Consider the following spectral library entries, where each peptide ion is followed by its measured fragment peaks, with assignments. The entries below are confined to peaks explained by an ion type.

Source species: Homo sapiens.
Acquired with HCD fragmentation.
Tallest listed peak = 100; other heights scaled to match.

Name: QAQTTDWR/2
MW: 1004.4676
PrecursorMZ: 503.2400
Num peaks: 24
158.092 2 y1-NH3
159.092 2 immonium W
172.108 7 a2
175.119 10 y1
182.093 16 b2-H2O
183.077 10 b2-NH3
200.103 10 b2
310.151 4 b3-H2O
311.135 13 b3-NH3
328.162 3 b3
344.172 4 y2-NH3
361.198 100 y2
394.687 4 y6-H2O++
412.183 3 b4-NH3
476.225 14 y3
494.236 22 precursor-H2O++
577.273 15 y4
627.274 20 b6-H2O
660.307 2 y5-H2O
678.321 29 y5
788.370 5 y6-H2O
789.355 10 y6-NH3
806.379 20 y6
877.416 6 y7
ID confidence: 0.99

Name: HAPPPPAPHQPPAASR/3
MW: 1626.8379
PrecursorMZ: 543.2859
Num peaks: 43
110.071 36 immonium H
141.102 3 AP-CO internal
167.117 5 PP-CO internal
169.097 3 AP internal
175.119 4 y1
181.108 58 a2
195.112 12 PP internal
207.124 4 PH-CO internal
209.103 100 b2
235.119 14 PH internal
250.634 4 b5++
251.142 4 y5++
266.124 2 HQ internal
266.149 11 APP internal
299.161 3 b6++
299.668 8 y6++
354.692 3 y7-H2O++
403.208 5 b4
404.221 3 y4
460.255 13 PPPPA internal
480.754 9 y9++
500.260 3 b5
501.277 13 y5
564.798 9 y11++
580.318 4 y6-H2O
598.330 65 y6
604.324 3 y12-H2O++
604.816 4 y12-NH3++
613.324 66 y12++
628.319 8 PPAPHQ internal
661.851 31 y13++
668.352 6 b7
701.868 2 y14-NH3++
708.373 1 y7-H2O
709.362 7 y7-NH3
710.377 34 y14++
726.386 12 y7
863.443 4 y8
960.495 19 y9
1031.529 5 y10
1128.591 12 y11
1225.642 20 y12
1322.699 3 y13
ID confidence: 0.99

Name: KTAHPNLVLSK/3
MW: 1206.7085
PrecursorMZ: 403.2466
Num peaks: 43
110.073 78 immonium H
129.103 100 y1-H2O
130.087 43 y1-NH3
147.114 46 y1
181.110 16 AH-CO internal
184.110 8 PN-CO internal
185.167 7 LV-CO internal
209.105 31 AH internal
212.105 44 PN internal
213.161 8 LV internal
216.136 28 y2-H2O
234.147 68 y2
292.143 14 TAH-H2O internal
310.153 46 TAH internal
316.664 33 b6-NH3++
325.189 41 PNL internal
327.205 12 NLV internal
347.232 48 y3
373.208 30 b7-NH3++
377.233 13 y7-NH3++
381.718 25 b7++
385.745 85 y7++
397.572 22 precursor-NH3+++
410.255 16 a4
420.240 15 b4-H2O
421.224 27 b4-NH3
422.739 10 b8-NH3++
424.260 27 PNLV internal
431.252 14 b8++
438.249 58 b4
445.271 8 y8-H2O++
446.302 33 y4
454.275 31 y8++
537.340 10 PNLVL internal
540.319 38 y10++
559.386 30 y5
656.404 9 y6-NH3
673.430 52 y6
745.404 17 b7-NH3
762.433 15 b7
770.484 78 y7
844.479 13 b8-NH3
861.502 9 b8
ID confidence: 0.99

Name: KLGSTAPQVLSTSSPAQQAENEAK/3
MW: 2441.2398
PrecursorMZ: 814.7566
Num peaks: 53
129.103 17 y1-H2O
147.113 5 y1
169.097 4 AP internal
171.077 5 ST-H2O internal
189.087 4 ST internal
218.150 11 y2
226.119 15 PQ internal
297.156 10 APQ internal
325.188 11 PQV internal
329.182 3 y3-H2O
347.193 4 y3
392.222 12 b8++
425.215 5 PAQQ internal
438.271 9 PQVL internal
441.756 19 b9++
450.215 4 y8-H2O++
461.235 15 y4
498.299 11 b10++
532.808 8 b11-H2O++
534.752 4 y10-NH3++
540.318 4 b6-H2O
541.815 9 b11++
543.266 49 y10++
558.326 28 b6
583.335 5 b12-H2O++
586.783 11 y11++
590.276 11 y5
625.296 3 PAQQAE internal
626.850 5 b13-H2O++
661.313 26 y6
754.414 5 b16-H2O++
771.360 4 y7-H2O
772.348 7 y7-NH3
783.436 41 b8
789.374 16 y7
882.507 55 b9
900.409 9 y8-NH3
917.431 15 y8
988.469 15 y9
995.591 28 b10
1064.612 6 b11-H2O
1068.499 9 y10-NH3
1082.623 10 b11
1085.523 100 y10
1172.555 24 y11
1183.677 4 b12
1259.588 19 y12
1270.698 5 b13
1339.724 4 b14-H2O
1340.723 5 b14-H2O 13C
1357.731 9 b14
1360.631 8 y13
1447.670 12 y14
ID confidence: 0.99